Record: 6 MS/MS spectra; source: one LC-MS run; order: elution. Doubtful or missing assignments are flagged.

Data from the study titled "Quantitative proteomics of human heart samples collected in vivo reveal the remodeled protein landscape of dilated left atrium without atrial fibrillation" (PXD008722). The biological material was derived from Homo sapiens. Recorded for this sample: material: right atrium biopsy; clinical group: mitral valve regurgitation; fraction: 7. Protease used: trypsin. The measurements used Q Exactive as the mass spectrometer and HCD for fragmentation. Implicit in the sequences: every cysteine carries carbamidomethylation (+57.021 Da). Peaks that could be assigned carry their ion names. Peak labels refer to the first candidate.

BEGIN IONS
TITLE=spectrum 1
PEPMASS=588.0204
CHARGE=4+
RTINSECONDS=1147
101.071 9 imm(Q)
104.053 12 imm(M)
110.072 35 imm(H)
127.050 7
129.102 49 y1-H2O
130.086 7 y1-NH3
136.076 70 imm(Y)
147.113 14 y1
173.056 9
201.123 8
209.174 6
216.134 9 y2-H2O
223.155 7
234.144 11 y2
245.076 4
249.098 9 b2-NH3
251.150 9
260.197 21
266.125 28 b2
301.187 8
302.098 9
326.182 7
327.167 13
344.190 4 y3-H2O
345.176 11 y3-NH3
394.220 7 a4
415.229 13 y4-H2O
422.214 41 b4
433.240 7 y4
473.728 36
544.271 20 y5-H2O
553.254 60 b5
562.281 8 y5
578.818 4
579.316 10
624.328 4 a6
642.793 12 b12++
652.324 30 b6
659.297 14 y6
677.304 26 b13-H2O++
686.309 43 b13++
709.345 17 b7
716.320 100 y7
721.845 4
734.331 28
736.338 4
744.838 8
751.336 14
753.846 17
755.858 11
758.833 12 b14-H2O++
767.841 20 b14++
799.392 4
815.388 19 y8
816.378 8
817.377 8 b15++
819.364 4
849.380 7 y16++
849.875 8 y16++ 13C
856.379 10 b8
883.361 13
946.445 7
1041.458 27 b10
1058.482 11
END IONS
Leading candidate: HQGVMVGM(ox)GQKDSYVGD(-h2o)EAQSK (prob. 65%) or HQGVMVGM(ox)GQKDSYVGDEAQS(-h2o)K (prob. 15%)
Same sequence; the site is what is uncertain.
Precursor neutral mass: 2348.052 Da

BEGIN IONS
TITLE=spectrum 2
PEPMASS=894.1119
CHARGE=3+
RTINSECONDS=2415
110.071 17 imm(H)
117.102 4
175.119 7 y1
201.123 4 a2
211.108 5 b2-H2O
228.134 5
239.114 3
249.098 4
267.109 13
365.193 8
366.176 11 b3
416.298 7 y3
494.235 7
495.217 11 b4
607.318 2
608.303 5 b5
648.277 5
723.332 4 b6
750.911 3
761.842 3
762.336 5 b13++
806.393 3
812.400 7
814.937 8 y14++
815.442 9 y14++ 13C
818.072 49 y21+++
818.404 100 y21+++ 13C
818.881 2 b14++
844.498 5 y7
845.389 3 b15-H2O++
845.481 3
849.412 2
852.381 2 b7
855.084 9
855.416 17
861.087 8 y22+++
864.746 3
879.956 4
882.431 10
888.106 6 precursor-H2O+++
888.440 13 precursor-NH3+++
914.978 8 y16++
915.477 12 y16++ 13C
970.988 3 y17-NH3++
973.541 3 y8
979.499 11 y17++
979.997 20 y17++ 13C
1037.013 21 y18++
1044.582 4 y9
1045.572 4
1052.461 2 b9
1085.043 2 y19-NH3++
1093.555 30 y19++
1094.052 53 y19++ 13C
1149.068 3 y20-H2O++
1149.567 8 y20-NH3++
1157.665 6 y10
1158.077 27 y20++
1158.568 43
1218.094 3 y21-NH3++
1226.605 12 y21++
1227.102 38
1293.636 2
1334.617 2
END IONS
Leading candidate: VQ(deam)HELDEAEERADIAESQVNKLR (prob. 30%)
Precursor neutral mass: 2679.314 Da

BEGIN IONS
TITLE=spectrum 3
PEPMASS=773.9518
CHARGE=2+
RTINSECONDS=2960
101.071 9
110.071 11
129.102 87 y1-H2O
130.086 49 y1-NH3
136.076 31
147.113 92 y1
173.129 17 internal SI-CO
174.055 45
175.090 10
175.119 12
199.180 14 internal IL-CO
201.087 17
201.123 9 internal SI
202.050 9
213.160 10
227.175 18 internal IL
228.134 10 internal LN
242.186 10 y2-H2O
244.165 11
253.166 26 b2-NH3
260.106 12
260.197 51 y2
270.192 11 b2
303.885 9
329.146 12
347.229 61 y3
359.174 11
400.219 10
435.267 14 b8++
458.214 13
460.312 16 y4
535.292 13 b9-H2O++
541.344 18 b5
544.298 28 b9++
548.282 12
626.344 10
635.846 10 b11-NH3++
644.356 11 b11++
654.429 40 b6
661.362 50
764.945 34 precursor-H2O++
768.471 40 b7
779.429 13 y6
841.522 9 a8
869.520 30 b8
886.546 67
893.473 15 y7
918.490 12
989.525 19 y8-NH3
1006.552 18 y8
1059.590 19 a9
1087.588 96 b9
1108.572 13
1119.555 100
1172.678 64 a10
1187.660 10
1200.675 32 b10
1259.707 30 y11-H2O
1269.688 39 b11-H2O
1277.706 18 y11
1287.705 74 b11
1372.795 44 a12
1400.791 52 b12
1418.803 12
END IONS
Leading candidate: LRASILNTW(diox)ISLK (prob. 90%)
Cleavages seen: 9 of 12 | Protein match: Bifunctional phosphoribosylaminoimidazole carboxylase/phosphoribosylaminoimidazole succinocarboxamide synthetase (PAICS, P22234) | Taxon: Homo sapiens | Precursor neutral mass: 1545.889 Da

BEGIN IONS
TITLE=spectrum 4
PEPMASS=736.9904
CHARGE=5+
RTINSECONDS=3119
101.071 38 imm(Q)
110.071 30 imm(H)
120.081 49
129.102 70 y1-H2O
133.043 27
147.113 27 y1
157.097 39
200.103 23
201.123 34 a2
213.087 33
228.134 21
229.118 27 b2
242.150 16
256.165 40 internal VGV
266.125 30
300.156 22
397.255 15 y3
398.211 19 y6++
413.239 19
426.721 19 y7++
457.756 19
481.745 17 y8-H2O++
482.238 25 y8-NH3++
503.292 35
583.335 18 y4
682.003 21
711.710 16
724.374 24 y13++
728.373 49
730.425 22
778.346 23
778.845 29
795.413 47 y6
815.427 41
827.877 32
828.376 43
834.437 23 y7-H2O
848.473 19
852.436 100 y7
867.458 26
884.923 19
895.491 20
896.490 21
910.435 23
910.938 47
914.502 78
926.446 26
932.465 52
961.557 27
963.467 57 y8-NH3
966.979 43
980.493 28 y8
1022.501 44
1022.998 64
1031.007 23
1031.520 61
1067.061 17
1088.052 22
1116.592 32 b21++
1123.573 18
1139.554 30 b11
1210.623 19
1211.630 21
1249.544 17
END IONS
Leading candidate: VEGDLKGPEVDIRGPQVDIDVPDVGVQGPDWHLK selected as M+2 (prob. 90%)
Cleavages seen: 9 of 33 | Protein match: Neuroblast differentiation-associated protein AHNAK (AHNAK, Q09666) | Taxon: Homo sapiens | Precursor neutral mass: 3679.916 Da (M+2 peak)

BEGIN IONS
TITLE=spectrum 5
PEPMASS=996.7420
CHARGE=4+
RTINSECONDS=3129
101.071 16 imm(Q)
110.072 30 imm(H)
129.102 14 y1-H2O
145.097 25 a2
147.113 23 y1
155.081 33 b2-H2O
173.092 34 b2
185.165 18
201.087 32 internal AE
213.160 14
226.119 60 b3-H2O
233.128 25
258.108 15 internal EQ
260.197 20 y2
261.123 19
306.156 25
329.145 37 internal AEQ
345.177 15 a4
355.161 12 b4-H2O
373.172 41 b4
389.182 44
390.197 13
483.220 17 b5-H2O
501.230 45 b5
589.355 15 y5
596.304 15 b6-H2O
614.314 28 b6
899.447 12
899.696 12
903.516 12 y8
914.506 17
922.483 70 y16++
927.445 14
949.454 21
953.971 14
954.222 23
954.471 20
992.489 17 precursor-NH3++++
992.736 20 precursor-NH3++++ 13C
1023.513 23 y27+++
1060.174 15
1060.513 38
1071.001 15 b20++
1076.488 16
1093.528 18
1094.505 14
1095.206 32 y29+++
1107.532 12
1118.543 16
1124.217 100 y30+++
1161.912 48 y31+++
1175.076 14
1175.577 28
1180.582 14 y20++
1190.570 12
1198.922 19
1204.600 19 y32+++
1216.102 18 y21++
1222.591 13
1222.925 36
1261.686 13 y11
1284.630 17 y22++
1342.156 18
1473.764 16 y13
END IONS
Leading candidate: ATAEQISSQTGN(deam)KVHAIQCDVRDPDMVQNTVSELIK (prob. 50%) or ATAEQISSQ(deam)TGNKVHAIQCDVRDPDMVQNTVSELIK (prob. 30%)
Same sequence; the site is what is uncertain.
Protein match: 2,4-dienoyl-CoA reductase [(3E)-enoyl-CoA-producing], mitochondrial (DECR1, Q16698) | Taxon: Homo sapiens | Precursor neutral mass: 3982.939 Da

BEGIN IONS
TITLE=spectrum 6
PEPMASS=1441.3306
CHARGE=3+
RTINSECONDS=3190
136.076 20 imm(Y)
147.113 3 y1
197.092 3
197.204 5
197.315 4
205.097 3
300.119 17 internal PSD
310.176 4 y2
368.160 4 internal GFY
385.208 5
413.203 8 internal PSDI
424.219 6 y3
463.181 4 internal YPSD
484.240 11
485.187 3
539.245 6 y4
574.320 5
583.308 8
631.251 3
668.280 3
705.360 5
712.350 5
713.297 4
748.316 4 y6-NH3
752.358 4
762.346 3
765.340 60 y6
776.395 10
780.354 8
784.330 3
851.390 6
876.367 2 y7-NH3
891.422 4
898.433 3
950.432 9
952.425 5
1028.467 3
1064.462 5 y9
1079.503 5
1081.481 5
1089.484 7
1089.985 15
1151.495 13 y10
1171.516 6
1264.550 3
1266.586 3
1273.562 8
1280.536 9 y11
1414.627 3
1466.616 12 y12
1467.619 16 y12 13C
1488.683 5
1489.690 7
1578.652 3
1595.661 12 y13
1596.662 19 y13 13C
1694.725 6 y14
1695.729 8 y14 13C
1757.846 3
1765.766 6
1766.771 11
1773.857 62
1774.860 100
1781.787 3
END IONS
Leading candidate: EEMTKNQVSLTCLVKGFYPSDISVEWESNGQPEN(deam)NYK (prob. 85%)
Cleavages seen: 11 of 36 | Protein match: Immunoglobulin heavy constant gamma 2 (IGHG2, P01859) | Taxon: Homo sapiens | Precursor neutral mass: 4320.970 Da